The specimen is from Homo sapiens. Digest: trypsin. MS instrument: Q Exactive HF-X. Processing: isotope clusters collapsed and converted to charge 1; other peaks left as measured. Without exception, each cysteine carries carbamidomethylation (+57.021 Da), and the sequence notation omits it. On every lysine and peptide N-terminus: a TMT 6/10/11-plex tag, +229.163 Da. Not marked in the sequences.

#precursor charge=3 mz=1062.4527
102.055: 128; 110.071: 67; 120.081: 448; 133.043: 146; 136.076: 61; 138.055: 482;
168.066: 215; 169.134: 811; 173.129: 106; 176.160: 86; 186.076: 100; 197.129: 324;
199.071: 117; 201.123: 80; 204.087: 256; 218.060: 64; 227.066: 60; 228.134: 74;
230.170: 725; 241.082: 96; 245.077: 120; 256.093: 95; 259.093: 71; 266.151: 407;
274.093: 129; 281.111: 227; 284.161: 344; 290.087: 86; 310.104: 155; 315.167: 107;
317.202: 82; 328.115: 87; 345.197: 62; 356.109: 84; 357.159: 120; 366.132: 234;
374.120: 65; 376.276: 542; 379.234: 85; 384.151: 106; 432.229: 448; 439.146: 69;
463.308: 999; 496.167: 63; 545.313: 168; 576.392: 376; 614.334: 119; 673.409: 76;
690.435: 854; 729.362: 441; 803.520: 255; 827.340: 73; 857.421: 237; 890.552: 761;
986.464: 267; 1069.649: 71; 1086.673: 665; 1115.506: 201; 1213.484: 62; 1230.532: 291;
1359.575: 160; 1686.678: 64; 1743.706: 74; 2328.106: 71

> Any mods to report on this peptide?
Yes; phosphorylation on S4 and phosphorylation on S12.

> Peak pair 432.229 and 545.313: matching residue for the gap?
The spacing comes out at 113.084. That corresponds to leucine or isoleucine (L/I), residue mass 113.084.

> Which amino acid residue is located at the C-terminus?
Lysine (K).

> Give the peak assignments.
| m/z | ion |
|---|---|
| 376.276 | y1 |
| 463.308 | y2 |
| 576.392 | y3 |
| 690.435 | y4 |
| 803.520 | y5 |
| 890.552 | y6 |
| 1086.673 | y8 |
| 317.202 | b1 |
| 432.229 | b2 |
| 545.313 | b3 |
| 827.340 | b5 |
| 1213.484 | b8 |
| 673.409 | y4-17 |
| 1069.649 | y8-17 |
| 614.334 | b4-98 |
| 729.362 | b5-98 |
| 857.421 | b6-98 |
| 986.464 | b7-98 |
| 1115.506 | b8-98 |
| 1230.532 | b9-98 |
| 1359.575 | b10-98 |
| 169.134 | int PV-28 |
| 173.129 | int SI-28 |
| 197.129 | int PV |
| 201.123 | int SI |
| 218.060 | int GC |
| 227.066 | int ED-18 |
| 228.134 | int IN |
| 241.082 | int EE-18 |
| 245.077 | int ED |
| 259.093 | int EE |
| 266.151 | int PVS-18 |
| 284.161 | int PVS |
| 315.167 | int SIN |
| 356.109 | int EED-18 |
| 357.159 | int CPV |
| 374.120 | int EED |
| 102.055 | Imm-E |
| 133.043 | Imm-C(cam) |
| 230.170 | whole tag |

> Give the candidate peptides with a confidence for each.
1. SDIS(ph)DQEEDEES(ph)EGCPVSINLSK (confidence 99%)

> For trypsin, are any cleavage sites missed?
Count: 0.

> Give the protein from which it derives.
Pericentriolar material 1 protein (PCM1, Q15154), residues 1765 to 1787.

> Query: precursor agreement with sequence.
From the calculated m/z, 1062.4556, an error of -2.7 ppm follows.